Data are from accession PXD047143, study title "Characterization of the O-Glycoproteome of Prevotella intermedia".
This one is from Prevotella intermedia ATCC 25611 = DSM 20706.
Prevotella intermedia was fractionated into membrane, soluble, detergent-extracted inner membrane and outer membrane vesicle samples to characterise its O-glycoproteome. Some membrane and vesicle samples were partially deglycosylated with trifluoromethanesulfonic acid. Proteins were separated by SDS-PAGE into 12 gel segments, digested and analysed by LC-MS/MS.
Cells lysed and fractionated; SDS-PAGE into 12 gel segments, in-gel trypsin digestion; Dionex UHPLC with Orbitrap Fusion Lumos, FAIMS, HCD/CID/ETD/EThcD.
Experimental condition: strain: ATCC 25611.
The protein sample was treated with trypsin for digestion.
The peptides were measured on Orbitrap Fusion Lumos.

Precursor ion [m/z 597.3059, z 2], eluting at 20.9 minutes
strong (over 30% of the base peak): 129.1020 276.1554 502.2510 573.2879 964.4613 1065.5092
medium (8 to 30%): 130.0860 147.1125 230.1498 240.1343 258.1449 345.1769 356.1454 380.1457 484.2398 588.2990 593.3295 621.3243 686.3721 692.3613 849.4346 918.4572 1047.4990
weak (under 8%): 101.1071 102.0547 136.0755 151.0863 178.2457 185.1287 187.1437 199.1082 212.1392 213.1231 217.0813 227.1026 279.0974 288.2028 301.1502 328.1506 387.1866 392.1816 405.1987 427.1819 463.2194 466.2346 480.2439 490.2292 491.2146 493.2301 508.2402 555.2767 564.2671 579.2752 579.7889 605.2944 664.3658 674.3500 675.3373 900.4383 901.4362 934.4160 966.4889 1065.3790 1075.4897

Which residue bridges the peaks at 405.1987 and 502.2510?
With a residue mass of 97.0528, proline (P) matches the gap of 97.0523.

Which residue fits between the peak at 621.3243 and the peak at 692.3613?
A gap of 71.0370 fits alanine (A), residue mass 71.0371.

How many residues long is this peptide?
Peptide length = 10 residues.

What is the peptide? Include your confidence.
KTDYIAPEEK
Confidence: very high, 99%

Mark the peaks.
a1 101.1071 | imm. E 102.0547 | y1-H2O 129.1020 | y1-NH3 130.0860 | imm. Y 136.0755 | y1 147.1125 | internal IA 185.1287 | internal PE-CO 199.1082 | b2-H2O 212.1392 | b2-NH3 213.1231 | internal TD 217.0813 | internal PE 227.1026 | b2 230.1498 | y2-H2O 258.1449 | y2 276.1554 | internal DY 279.0974 | b3-NH3 328.1506 | b3 345.1769 | internal PEE 356.1454 | internal TDY 380.1457 | y3-H2O 387.1866 | internal DYI 392.1816 | y3 405.1987 | internal APEE 427.1819 | internal DYIA 463.2194 | a4 480.2439 | y4-H2O 484.2398 | b4-H2O 490.2292 | b4-NH3 491.2146 | internal TDYI 493.2301 | y4 502.2510 | b4 508.2402 | y5-H2O 555.2767 | y5 573.2879 | parent-H2O++ 588.2990 | a5 593.3295 | b5 621.3243 | a6 664.3658 | b6-H2O 674.3500 | b6-NH3 675.3373 | y6 686.3721 | b6 692.3613 | y7 849.4346 | b8-H2O 900.4383 | b8-NH3 901.4362 | b8 918.4572 | y8 964.4613 | b9 1047.4990 | y9 1065.5092

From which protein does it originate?
Peptidase M16 (CUC04_10990, A0A2G9IDH9), residues 286 to 295; number of other genes with the same peptide: 7.

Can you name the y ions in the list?
y1, y2, y3, y4, y5, y6, y7, y8 and y9.

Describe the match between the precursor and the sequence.
Error -0.3 ppm vs. calculated m/z 597.3061.

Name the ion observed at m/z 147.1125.
That peak, m/z 147.1125, is y1: the last residue (K), charge 1+.